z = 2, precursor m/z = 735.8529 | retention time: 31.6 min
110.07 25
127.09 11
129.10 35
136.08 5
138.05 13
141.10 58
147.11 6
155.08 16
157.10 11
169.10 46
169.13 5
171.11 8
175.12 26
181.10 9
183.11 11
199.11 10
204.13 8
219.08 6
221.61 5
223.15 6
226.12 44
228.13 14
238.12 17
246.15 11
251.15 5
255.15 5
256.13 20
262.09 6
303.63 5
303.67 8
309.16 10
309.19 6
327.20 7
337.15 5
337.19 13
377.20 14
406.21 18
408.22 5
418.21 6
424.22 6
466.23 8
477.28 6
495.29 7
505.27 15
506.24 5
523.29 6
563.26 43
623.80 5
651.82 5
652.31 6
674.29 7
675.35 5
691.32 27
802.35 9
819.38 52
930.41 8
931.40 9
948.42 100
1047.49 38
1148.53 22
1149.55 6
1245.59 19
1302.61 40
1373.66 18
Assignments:
175.12 → y1
246.15 → y2
377.20 → y3
506.24 → y4
563.26 → y5
691.32 → y6
819.38 → y7
948.42 → y8
1047.49 → y9
1148.53 → y10
1245.59 → y11
1302.61 → y12
1373.66 → y13
169.10 → b2
226.12 → b3
424.22 → b5
523.29 → b6
674.29 → y6-NH3
802.35 → y7-NH3
930.41 → y8-H2O
931.40 → y8-NH3
406.21 → b5-H2O
505.27 → b6-H2O
141.10 → a2
495.29 → a6
127.09 → int(GP-CO)
155.08 → int(GP)
171.11 → int(PT-CO)
181.10 → int(PT-H2O)
199.11 → int(PT)
238.12 → int(GPT-H2O)
256.13 → int(GPT)
Ranking:
* PAGPTVEQQGEMAR (firm)
Modifications: none; Mass error: -1.4 ppm; Bond coverage: 13 of 13; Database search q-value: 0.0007; Organism: Homo sapiens; Residues the ladder does not order: none

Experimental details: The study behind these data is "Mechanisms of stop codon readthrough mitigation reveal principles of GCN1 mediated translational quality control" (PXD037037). Species listed for the study: Caenorhabditis elegans and Homo sapiens. Proteins were proteolysed with trypsin. Acquisition: HCD on Q Exactive HF.